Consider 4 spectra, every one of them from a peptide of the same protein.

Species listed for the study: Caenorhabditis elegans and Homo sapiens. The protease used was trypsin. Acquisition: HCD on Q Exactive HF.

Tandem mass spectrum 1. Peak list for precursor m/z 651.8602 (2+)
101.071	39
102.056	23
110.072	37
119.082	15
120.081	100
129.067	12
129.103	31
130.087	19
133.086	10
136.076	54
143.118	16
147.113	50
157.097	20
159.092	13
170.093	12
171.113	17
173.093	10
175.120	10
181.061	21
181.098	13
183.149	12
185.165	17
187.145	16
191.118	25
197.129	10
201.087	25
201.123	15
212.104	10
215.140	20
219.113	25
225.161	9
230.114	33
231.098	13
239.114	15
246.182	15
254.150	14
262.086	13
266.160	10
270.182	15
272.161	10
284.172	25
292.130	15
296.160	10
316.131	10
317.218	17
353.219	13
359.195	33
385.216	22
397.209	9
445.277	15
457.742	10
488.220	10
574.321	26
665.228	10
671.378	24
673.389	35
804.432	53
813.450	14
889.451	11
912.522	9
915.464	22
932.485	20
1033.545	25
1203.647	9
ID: VGLTQMVEQAVK - 0.99
Peaks accounted for:
- y7, 804.432
- y1, 147.113
- immonium Q, 101.071
- y6, 673.389
- a2, 129.103
- y5, 574.321
- y9, 1033.545
- immonium E, 102.056
- y8-NH3, 915.464
- b2, 157.097
- y8, 932.485
- y1-NH3, 130.087
- y3, 317.218
- b3, 270.182
- y2, 246.182
- y4, 445.277
- internal-GLT-H2O, 254.150
- b4-H2O, 353.219
- internal-GLT, 272.161
- y8-H2O^2+, 457.742
- internal-QMVE, 488.220
- y11, 1203.647

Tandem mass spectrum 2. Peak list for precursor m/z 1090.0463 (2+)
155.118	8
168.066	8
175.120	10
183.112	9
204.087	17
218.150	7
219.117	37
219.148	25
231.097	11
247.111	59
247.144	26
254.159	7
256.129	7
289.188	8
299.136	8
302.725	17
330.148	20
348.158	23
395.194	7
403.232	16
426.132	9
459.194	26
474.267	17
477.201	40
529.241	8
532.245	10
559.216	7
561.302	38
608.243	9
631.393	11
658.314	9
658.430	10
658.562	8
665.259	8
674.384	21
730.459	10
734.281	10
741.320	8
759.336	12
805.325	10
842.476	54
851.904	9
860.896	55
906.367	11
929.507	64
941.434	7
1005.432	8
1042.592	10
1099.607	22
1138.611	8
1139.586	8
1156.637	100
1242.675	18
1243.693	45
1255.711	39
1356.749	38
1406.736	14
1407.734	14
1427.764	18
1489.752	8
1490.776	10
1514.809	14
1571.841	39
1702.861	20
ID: M[+15.9949]VTEMGSATVGGISPALSANAAK - 0.99
Peaks accounted for:
- y13, 1156.637
- y10, 929.507
- b2, 247.111
- y9, 842.476
- b4, 477.201
- y18, 1571.841
- y14, 1255.711
- y15, 1356.749
- y6, 561.302
- a2, 219.117
- b4-H2O, 459.194
- b3, 348.158
- y12, 1099.607
- y7, 674.384
- y19, 1702.861
- b3-H2O, 330.148
- y16, 1427.764
- y5, 474.267
- y4, 403.232
- y17, 1514.809
- b8-CH4SO, 759.336
- b9-H2O, 906.367
- internal-TE, 231.097
- y11, 1042.592
- b8-H2O, 805.325
- b7-H2O, 734.281
- b2-CH4SO, 183.112
- b5, 608.243
- b6, 665.259
- y13-H2O, 1138.611
- b10-H2O, 1005.432
- y3, 289.188
- y2, 218.150
- internal-SPA, 256.129

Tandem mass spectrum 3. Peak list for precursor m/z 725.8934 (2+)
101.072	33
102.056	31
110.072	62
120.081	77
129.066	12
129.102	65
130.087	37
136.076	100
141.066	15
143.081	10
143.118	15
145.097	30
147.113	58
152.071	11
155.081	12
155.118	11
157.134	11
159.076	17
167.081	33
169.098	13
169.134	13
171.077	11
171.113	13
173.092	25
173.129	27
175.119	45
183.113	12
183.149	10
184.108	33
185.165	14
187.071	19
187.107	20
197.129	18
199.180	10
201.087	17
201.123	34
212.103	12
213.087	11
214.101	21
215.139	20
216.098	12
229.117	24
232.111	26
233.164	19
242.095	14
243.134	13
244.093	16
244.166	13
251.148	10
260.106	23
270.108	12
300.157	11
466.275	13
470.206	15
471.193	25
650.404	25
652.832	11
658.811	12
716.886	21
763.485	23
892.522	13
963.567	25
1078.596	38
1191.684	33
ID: QMLDAEIAIYRK - 0.99
Peaks accounted for:
- immonium Y, 136.076
- y1-H2O, 129.102
- y1, 147.113
- y9, 1078.596
- y1-NH3, 130.087
- y10, 1191.684
- a1, 101.072
- immonium E, 102.056
- a2, 232.111
- y5, 650.404
- b4-NH3, 471.193
- y8, 963.567
- b2, 260.106
- y6, 763.485
- prec-H2O^2+, 716.886
- b4-H2O, 470.206
- b2-H2O, 242.095
- y7, 892.522
- y3, 466.275
- b11^2+, 652.832
- internal-LDA, 300.157

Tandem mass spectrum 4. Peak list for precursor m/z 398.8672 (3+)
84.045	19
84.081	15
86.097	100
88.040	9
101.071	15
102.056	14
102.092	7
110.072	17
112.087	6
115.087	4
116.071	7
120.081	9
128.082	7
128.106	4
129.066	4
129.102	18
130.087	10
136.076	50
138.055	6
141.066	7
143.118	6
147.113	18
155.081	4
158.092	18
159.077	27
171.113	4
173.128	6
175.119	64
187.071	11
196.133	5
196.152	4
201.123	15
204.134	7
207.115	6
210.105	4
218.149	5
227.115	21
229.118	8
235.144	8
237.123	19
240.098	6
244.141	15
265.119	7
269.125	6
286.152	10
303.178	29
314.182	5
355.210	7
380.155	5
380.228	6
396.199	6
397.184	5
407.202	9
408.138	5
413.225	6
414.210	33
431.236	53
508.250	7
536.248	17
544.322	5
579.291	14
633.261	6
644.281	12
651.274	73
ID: SRYEDIQQR - 0.99
Peaks accounted for:
- immonium L/I, 86.097
- b5, 651.274
- y1, 175.119
- y3, 431.236
- immonium Y, 136.076
- y3-NH3, 414.210
- y2, 303.178
- b2-NH3, 227.115
- immonium E-H2O, 84.045
- y1-NH3, 158.092
- b4, 536.248
- immonium Q, 101.071
- b2, 244.141
- internal-DI-CO, 201.123
- immonium E, 102.056
- y2-NH3, 286.152
- immonium D, 88.040
- b3, 407.202
- internal-DI, 229.118
- a4, 508.250
- b5-H2O, 633.261
- immonium R-NH3, 112.087
- y3-H2O, 413.225
- y4, 544.322
- internal-YED, 408.138

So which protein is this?
Intermediate filament protein ifb-1 (ifb-1, Q19289, Caenorhabditis elegans).

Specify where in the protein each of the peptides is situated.
MVTEMGSATVGGISPALSANAAK (50-72), SRYEDIQQR (168-176), QMLDAEIAIYRK (413-424), VGLTQMVEQAVK (433-444).

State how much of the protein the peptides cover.
Coverage: 56 of 589 residues, 10%.